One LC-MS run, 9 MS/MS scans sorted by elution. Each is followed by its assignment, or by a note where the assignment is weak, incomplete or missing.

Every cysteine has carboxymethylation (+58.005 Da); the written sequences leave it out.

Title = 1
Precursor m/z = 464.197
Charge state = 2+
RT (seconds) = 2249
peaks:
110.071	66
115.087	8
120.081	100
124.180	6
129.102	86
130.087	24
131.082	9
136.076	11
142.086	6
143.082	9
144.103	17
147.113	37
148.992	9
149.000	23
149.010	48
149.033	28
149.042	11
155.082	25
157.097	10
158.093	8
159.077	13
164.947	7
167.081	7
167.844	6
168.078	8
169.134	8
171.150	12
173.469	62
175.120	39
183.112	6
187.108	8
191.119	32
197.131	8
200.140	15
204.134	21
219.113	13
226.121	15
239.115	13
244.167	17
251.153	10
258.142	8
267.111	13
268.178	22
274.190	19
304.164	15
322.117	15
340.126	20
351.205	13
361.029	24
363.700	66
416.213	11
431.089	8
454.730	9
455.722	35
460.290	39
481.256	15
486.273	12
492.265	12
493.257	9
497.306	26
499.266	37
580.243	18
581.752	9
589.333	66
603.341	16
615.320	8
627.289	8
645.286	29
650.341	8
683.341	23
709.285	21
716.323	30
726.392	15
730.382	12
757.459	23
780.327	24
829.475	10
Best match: FAEM(ox)EER
Match probability: 0.80
Marked peaks: 120.08: imm. F, 158.09: y_1-NH3, 175.12: y_1, 191.12: a_2, 219.11: b_2, 304.16: y_2, 580.24: y_4, 645.29: y_5-CH4SO, 709.29: y_5, 716.32: y_6-CH4SO, 780.33: y_6

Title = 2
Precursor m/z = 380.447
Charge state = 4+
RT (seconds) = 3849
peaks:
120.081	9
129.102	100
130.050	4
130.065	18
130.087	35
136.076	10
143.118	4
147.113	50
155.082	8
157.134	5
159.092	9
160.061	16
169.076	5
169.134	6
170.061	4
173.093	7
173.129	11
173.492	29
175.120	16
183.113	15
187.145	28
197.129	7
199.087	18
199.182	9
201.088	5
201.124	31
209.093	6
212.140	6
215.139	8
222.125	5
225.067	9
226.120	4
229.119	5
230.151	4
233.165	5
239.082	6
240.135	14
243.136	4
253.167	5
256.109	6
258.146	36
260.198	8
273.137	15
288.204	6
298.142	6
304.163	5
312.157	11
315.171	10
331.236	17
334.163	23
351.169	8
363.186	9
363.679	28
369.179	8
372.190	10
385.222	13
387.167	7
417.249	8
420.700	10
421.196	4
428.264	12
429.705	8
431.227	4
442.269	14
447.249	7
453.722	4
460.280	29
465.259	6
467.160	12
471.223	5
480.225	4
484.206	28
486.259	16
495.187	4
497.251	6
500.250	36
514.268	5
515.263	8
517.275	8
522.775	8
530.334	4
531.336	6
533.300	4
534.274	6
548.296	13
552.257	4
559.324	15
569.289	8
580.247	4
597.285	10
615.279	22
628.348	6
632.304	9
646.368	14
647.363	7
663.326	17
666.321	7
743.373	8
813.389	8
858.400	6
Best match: no peptide assigned

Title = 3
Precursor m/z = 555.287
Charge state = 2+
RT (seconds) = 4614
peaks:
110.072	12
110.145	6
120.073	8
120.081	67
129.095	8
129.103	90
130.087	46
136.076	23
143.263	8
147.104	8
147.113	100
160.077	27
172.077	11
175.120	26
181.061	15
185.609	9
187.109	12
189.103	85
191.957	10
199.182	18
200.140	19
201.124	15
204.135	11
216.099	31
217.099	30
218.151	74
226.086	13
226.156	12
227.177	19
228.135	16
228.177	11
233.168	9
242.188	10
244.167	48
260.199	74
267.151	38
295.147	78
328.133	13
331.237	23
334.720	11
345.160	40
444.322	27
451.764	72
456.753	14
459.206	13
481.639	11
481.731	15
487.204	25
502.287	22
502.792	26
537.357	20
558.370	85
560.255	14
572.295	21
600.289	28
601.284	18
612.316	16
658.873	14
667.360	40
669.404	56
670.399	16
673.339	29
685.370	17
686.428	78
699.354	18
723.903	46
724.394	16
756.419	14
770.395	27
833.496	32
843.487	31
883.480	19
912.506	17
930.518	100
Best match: no confident match

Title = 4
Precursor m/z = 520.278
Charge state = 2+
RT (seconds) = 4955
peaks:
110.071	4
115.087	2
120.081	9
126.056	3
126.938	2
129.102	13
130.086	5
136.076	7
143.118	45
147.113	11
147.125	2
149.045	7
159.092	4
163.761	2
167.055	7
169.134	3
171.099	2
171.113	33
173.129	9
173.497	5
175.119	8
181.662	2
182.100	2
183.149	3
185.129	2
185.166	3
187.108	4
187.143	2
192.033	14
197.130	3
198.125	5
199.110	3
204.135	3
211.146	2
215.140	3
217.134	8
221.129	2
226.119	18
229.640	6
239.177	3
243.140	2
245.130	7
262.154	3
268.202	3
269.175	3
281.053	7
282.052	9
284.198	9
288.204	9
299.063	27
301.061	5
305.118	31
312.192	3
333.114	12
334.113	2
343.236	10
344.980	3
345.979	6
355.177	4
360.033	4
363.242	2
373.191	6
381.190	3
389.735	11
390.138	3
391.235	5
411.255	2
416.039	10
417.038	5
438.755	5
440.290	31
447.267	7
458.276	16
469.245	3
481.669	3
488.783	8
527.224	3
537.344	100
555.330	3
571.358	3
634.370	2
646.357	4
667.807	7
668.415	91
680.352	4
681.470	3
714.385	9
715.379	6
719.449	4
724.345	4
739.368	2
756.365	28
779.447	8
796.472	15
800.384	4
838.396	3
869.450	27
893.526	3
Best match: no peptide assigned

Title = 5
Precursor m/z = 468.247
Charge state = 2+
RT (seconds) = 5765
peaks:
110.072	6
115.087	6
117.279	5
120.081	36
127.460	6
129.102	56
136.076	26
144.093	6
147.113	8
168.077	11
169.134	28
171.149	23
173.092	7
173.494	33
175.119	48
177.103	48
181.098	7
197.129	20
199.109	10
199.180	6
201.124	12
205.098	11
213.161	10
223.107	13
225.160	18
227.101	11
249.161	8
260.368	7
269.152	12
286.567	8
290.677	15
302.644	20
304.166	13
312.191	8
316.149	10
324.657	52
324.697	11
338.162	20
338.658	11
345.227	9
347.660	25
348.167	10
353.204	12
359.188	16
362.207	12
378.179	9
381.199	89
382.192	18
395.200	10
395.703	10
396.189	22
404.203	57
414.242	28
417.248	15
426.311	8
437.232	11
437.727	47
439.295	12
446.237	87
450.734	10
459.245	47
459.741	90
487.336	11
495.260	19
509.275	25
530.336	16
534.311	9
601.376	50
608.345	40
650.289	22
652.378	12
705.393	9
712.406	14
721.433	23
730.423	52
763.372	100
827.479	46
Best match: unidentified

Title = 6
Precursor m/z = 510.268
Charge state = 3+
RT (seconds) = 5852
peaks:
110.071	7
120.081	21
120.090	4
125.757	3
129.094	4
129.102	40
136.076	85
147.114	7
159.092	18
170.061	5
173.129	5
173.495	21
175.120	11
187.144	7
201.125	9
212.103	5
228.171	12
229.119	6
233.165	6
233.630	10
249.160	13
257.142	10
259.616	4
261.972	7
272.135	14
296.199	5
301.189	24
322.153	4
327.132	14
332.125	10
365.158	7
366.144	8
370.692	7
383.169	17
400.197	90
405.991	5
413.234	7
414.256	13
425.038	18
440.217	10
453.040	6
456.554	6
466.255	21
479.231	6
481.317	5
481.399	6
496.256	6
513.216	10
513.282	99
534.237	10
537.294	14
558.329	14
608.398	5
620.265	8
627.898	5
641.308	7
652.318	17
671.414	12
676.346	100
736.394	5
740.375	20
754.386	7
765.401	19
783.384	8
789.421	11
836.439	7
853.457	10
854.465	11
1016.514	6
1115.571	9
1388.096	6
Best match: none found

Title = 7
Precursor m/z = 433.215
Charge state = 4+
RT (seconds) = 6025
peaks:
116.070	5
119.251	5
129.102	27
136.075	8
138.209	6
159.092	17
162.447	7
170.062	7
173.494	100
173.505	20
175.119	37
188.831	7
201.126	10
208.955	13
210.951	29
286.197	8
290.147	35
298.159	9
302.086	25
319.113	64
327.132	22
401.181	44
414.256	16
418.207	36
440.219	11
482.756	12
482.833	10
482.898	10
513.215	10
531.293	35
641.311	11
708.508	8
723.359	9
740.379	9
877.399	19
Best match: unassigned

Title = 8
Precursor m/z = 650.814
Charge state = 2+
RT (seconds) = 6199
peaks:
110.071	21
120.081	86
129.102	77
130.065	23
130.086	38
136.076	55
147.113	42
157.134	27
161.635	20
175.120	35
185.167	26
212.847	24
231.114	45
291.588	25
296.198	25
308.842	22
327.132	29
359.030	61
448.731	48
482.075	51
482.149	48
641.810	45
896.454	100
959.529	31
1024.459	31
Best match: unidentified

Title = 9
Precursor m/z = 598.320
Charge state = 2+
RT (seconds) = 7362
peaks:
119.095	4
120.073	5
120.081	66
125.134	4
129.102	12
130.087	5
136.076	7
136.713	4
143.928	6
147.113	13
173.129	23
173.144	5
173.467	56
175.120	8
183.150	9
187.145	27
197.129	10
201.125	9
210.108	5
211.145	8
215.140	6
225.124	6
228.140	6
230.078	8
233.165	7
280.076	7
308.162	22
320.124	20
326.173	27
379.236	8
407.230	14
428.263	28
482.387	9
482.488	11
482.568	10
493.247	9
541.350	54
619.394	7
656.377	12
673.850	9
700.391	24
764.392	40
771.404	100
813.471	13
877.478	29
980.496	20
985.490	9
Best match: unassigned

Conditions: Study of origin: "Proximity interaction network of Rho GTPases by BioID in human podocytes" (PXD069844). Sample species: Homo sapiens. Doxycycline-induced BirA-Rho GTPase, 50 uM biotin 16 h, RIPA lysis, streptavidin pulldown, gel stacking band, trypsin digestion, nanoLC 3 h gradient, Orbitrap Fusion HCD, Mascot search. Sample conditions: material: immortalized podocytes, streptavidin pulldown; treatment: BioID bait Rac1; genotype: wild type. The digest was prepared with trypsin. Instrument: Orbitrap Fusion.